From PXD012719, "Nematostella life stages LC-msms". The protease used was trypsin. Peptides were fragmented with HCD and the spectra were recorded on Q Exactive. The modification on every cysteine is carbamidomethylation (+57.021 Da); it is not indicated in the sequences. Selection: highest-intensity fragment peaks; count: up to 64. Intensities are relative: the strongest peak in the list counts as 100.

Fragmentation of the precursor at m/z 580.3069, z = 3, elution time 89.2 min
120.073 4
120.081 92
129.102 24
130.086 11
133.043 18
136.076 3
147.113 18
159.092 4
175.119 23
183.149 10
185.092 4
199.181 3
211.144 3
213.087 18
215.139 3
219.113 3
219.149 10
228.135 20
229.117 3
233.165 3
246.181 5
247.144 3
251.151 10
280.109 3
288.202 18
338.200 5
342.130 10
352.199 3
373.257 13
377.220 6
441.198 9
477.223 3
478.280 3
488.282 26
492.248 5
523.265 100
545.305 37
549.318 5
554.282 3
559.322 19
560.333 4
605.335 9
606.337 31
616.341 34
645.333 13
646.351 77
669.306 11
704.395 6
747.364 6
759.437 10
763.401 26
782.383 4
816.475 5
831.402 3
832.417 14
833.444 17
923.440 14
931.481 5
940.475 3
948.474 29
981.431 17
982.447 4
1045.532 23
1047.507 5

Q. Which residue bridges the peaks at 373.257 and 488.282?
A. The separation is 115.025, consistent with aspartate (D) at residue mass 115.027.

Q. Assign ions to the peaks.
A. 120.081 [imm. F]; 133.043 [imm. C(cam)]; 175.119 [y1]; 251.151 [b2]; 352.199 [b7^2]; 373.257 [y3]; 478.280 [b4]; 488.282 [y4]; 545.305 [y5]; 549.318 [b5]; 606.337 [b6]; 616.341 [y6]; 816.475 [b8]; 923.440 [y8]

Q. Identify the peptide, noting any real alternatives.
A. LHNIAGPLCFAGDVVR (firm, 99%)

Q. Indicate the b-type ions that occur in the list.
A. b2, b4, b5, b6, b7 and b8.

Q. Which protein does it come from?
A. Orn/DAP/Arg decarboxylase 2 N-terminal domain-containing protein (NEMVEDRAFT_v1g237274, A7SHW6), residues 359 to 374.